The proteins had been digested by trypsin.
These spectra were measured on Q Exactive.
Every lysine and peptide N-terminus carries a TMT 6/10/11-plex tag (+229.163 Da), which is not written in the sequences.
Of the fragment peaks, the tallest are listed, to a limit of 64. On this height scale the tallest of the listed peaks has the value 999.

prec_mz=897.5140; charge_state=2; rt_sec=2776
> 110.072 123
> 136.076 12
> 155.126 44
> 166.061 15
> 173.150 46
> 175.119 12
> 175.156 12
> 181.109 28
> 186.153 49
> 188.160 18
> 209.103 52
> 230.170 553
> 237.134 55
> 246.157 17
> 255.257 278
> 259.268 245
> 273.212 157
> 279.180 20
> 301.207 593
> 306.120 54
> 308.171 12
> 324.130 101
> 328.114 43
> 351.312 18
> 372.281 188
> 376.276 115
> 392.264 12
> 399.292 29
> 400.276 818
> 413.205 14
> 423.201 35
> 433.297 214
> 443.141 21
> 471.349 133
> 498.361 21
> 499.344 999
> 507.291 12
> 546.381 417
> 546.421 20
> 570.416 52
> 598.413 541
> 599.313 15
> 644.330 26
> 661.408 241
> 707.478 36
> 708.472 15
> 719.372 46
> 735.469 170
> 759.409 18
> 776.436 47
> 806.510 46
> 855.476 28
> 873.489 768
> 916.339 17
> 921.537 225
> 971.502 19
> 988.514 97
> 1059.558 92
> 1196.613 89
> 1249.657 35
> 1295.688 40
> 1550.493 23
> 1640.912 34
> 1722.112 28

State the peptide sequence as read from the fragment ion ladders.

The neutral mass of the precursor (m/z 897.5140, 2+) is 1793.013 Da.

y ions in order from the C-terminus, measured from water plus a proton (19.018):
y1 376.276: +357.258 = K(+229.16)
y2 433.297: +57.021 = G
y3 546.381: +113.084 = L/I
y4 661.408: +115.027 = D
y5 776.436: +115.028 = D
y6 873.489: +97.053 = P
y7 988.514: +115.025 = D
y8 1059.558: +71.044 = A
y9 1196.613: +137.055 = H
y10 1295.688: +99.075 = V
The whole peptide (MH+) lies 498.33 above the last y ion, matching maybe L/I + R, after taking off the terminal +229.16; order not shown

We read the b series from the N-terminus, starting from a proton (1.007):
b1 301.207: +300.200 = A with the terminal +229.16
b2 400.276: +99.069 = V
b3 499.344: +99.068 = V
b4 598.413: +99.069 = V
b5 735.469: +137.056 = H
b6 806.510: +71.041 = A
b7 921.537: +115.027 = D

It matches AVVVHADPDDLGK, which is 1793.009 Da by calculation. Telling L from I takes more than these masses.

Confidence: 99%
Assigned peaks: 499.34 (b3), 400.28 (b2), 873.49 (y6), 301.21 (b1), 230.17 (tag ion), 598.41 (b4), 546.38 (y3), 661.41 (y4), 921.54 (b7), 433.30 (y2), 372.28 (a2), 735.47 (b5), 273.21 (a1), 471.35 (a3), 110.07 (imm. H), 376.28 (y1), 324.13 (internal-HAD), 988.51 (y7), 1059.56 (y8), 1196.61 (y9), 237.13 (internal-VH), 209.10 (internal-HA), 570.42 (a4), 776.44 (y5), 806.51 (b6), 328.11 (internal-DPD), 1295.69 (y10), 707.48 (a5), 423.20 (internal-VHAD), 181.11 (internal-HA-CO), 855.48 (y6-H2O), 443.14 (internal-DPDD), 759.41 (y5-NH3), 308.17 (internal-VHA)